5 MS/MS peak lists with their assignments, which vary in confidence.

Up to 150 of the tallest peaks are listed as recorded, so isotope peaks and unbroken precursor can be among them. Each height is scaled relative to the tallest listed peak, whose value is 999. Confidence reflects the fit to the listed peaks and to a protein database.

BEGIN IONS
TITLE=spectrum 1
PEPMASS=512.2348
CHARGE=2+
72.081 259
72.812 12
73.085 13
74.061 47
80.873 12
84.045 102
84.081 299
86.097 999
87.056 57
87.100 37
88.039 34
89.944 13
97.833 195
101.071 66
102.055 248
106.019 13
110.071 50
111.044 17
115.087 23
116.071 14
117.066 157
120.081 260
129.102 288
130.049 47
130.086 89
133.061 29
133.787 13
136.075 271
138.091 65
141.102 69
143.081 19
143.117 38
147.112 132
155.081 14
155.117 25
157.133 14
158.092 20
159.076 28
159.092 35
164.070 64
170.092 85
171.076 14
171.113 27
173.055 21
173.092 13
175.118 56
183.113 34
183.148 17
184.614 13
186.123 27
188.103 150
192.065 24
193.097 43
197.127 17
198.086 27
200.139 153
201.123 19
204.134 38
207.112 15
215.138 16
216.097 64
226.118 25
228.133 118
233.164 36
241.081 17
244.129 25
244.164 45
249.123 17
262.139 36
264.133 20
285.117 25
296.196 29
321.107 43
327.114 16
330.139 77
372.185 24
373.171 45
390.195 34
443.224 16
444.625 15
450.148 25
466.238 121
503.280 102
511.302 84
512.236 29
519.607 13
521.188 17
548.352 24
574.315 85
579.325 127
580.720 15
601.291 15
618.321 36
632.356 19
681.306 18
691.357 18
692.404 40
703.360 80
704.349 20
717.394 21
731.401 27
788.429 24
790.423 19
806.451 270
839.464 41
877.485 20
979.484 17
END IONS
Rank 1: [+27.9949]-YEEALQDK, probability 0.75
Neutral mass: 1022.455 Da
Peak identities:
147.112 y1 +K
262.139 y2 +D
390.195 y3 +Q
503.280 y4 +L
574.315 y5 +A
703.360 y6 +E
192.065 b1 +[+27.9949]-Y
321.107 b2 +E
450.148 b3 +E
521.188 b4 +A
129.102 y1-H2O
130.086 y1-NH3
244.129 y2-H2O
372.185 y3-H2O
373.171 y3-NH3
164.070 a1
512.236 parent 2+
84.045 Imm-E-H2O
84.081 Imm-K-NH3
86.097 Imm-L/I
88.039 Imm-D
101.071 Imm-Q
102.055 Imm-E
136.075 Imm-Y
87.100 Imm-L/I iso1

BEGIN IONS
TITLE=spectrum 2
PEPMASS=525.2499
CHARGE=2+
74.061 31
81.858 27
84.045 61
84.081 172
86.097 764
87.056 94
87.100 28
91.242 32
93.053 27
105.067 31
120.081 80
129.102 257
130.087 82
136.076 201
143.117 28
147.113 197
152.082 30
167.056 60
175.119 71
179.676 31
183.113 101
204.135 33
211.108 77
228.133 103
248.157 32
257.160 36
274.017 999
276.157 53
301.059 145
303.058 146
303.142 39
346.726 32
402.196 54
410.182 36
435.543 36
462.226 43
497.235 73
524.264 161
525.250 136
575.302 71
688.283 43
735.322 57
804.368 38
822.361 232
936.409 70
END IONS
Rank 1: LNSC[+57.0215]LE[+57.0215]EK, probability 0.70
Neutral mass: 1048.485 Da
Peak identities:
147.113 y1 +K
276.157 y2 +E
462.226 y3 +E[+57.0215]
575.302 y4 +L
735.322 y5 +C[+57.0215]
822.361 y6 +S
936.409 y7 +N
228.133 b2 +LN
129.102 y1-H2O
130.087 y1-NH3
804.368 y6-H2O
211.108 b2-NH3
525.250 parent 2+
84.045 Imm-E-H2O
84.081 Imm-K-NH3
86.097 Imm-L/I
87.056 Imm-N
87.100 Imm-L/I iso1

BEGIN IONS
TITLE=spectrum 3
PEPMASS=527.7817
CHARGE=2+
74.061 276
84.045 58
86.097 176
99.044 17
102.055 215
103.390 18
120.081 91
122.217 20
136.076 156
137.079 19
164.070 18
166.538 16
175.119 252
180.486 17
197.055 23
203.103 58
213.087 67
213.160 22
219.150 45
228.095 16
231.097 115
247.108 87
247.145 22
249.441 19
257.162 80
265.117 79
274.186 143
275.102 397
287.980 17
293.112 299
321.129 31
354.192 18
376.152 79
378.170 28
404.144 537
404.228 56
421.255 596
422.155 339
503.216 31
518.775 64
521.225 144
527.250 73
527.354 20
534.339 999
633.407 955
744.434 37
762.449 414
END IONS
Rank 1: [+27.9949]-YTEVIFVR, probability 0.75; alternatively YT[+27.9949]EVIFVR, probability 0.05; alternatively YT[+27.9949]EVLFVR, probability 0.05
Neutral mass: 1053.549 Da
Peak identities for the first candidate:
175.119 y1 +R
274.186 y2 +V
421.255 y3 +F
534.339 y4 +I
633.407 y5 +V
762.449 y6 +E
293.112 b2 +[+27.9949]-YT
422.155 b3 +E
521.225 b4 +V
257.162 y2-NH3
404.228 y3-NH3
744.434 y6-H2O
275.102 b2-H2O
404.144 b3-H2O
503.216 b4-H2O
164.070 a1
265.117 a2
518.775 parent-H2O 2+
203.103 TE-CO internal
213.087 TE-H2O internal
213.160 VI internal
219.150 FV-CO internal
231.097 TE internal
247.145 FV internal
74.061 Imm-T
84.045 Imm-E-H2O
86.097 Imm-L/I
102.055 Imm-E
120.081 Imm-F
136.076 Imm-Y
137.079 Imm-Y iso1

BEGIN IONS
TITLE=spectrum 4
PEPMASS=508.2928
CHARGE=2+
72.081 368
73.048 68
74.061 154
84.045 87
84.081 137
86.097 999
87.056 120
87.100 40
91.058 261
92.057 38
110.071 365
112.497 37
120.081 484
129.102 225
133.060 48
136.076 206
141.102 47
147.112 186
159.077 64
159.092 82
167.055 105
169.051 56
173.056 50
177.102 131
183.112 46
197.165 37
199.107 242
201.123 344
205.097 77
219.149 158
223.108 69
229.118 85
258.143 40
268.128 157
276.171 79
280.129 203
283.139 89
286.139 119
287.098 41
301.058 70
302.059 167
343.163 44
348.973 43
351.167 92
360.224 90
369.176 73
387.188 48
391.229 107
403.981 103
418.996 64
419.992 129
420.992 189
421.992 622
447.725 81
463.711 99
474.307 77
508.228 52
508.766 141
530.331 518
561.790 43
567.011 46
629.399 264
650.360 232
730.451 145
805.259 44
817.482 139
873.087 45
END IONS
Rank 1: [+27.9949]-VASTVGLGGVK, probability 0.85
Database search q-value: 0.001
Neutral mass: 1014.571 Da
Order not shown by the fragments: V1-A2, G6-L7, G8-V10
Peak identities:
147.112 y1 +K
360.224 y4 +GGV
530.331 y6 +GL
629.399 y7 +V
730.451 y8 +T
817.482 y9 +S
199.107 b2 +[+27.9949]-VA
286.139 b3 +S
387.188 b4 +T
129.102 y1-H2O
268.128 b3-H2O
369.176 b4-H2O
258.143 a3
72.081 Imm-V
74.061 Imm-T
84.081 Imm-K-NH3
86.097 Imm-L/I
87.100 Imm-L/I iso1

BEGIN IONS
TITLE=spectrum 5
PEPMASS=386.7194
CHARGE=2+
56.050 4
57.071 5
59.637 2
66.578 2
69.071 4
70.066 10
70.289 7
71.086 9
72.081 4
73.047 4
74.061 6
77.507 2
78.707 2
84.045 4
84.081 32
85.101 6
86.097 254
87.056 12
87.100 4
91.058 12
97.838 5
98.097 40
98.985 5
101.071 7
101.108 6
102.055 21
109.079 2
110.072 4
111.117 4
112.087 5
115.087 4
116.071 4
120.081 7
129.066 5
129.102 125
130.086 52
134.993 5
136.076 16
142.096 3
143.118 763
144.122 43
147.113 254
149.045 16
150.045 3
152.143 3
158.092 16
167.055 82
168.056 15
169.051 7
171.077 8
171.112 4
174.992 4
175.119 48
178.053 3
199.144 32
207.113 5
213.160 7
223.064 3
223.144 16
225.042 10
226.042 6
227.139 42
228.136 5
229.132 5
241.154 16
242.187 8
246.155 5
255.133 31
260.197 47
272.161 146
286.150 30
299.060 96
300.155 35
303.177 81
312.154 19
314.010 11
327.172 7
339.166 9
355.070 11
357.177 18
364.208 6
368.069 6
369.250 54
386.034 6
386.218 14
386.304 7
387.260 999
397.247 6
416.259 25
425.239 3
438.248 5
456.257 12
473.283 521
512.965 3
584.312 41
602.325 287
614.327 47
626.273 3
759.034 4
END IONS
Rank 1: [+57.0215]-LEGIGAR, probability 0.85
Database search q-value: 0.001
Neutral mass: 771.424 Da
Order not shown by the fragments: none
Peak identities:
175.119 y1 +R
246.155 y2 +A
303.177 y3 +G
416.259 y4 +I
473.283 y5 +G
602.325 y6 +E
171.112 b1 +[+57.0215]-L
300.155 b2 +E
357.177 b3 +G
158.092 y1-NH3
229.132 y2-NH3
286.150 y3-NH3
456.257 y5-NH3
584.312 y6-H2O
339.166 b3-H2O
143.118 a1
272.161 a2
101.071 GA-CO internal
129.066 GA internal
228.136 GIG internal
84.045 Imm-E-H2O
86.097 Imm-L/I
102.055 Imm-E
112.087 Imm-R-NH3
87.100 Imm-L/I iso1
144.122 a1 iso1

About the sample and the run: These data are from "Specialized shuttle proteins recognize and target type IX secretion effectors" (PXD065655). Biological source: Flavobacterium johnsoniae. Peptides were produced with trypsin as the protease. Acquisition instrument: Q Exactive Plus. Peaks come from MaxQuant's processed lists, in which most multiply charged fragments are given as 1+.